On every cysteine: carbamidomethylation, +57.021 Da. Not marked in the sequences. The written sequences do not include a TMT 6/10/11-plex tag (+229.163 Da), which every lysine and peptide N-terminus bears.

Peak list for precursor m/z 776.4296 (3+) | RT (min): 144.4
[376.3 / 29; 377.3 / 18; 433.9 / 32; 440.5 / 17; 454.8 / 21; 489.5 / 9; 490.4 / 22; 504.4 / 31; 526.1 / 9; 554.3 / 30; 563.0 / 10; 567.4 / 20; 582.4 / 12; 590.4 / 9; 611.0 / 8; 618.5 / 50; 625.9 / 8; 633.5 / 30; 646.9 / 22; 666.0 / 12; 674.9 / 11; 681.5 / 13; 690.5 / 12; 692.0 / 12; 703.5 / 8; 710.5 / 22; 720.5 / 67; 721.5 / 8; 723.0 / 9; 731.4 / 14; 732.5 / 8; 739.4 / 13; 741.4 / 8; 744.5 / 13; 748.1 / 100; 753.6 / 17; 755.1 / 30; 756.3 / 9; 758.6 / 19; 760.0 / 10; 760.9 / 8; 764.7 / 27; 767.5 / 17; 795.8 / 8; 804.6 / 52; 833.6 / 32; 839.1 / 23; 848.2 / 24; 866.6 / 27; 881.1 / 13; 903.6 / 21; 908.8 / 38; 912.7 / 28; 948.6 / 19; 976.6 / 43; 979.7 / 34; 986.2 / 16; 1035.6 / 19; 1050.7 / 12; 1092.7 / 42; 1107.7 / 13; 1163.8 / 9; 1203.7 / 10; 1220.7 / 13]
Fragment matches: 376.3 y1, 504.4 y2, 633.5 y3, 720.5 y4, 833.6 y5, 948.6 y6, 1035.6 y7, 1092.7 y8, 1220.7 y9, 611.0 y9^2, 674.9 y10^2, 731.4 y11^2, 881.1 y13^2, 567.4 b3, 753.6 b4, 866.6 b5, 433.9 b5^2, 979.7 b6, 490.4 b6^2, 1107.7 b7, 618.5 b8^2, 646.9 b9^2, 690.5 b10^2, 748.1 b11^2, 804.6 b12^2, 848.2 b13^2, 912.7 b14^2, 976.6 b15^2, 703.5 y4-17, 681.5 b10-18^2, 795.8 b12-18^2, 839.1 b13-18^2, 903.6 b14-18^2, 721.5 y4 iso1
Leading candidate: ISHWLLQQGSDLSEQK
Probability: 99%
PTMs: only the fixed ones
Elemental formula: C98[13C]8H169N25[15N]2O31
Calculated monoisotopic mass: 2326.2687 Da
Precursor mass error: -0.7 ppm
Share of listed intensity explained: 67%
Bonds covered: 13 of 15
Protein match: Homeobox-containing protein 1 (HMBOX1, Q6NT76)
Position in protein: 202-217
Order taken from the database: I1-H3

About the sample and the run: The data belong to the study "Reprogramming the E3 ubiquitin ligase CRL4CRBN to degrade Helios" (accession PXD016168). Material from Homo sapiens was analysed. Digested with trypsin. Spectra were acquired by CID fragmentation; the instrument was Orbitrap Fusion Lumos. MS2 resolution: low (0.5 m/z tolerance).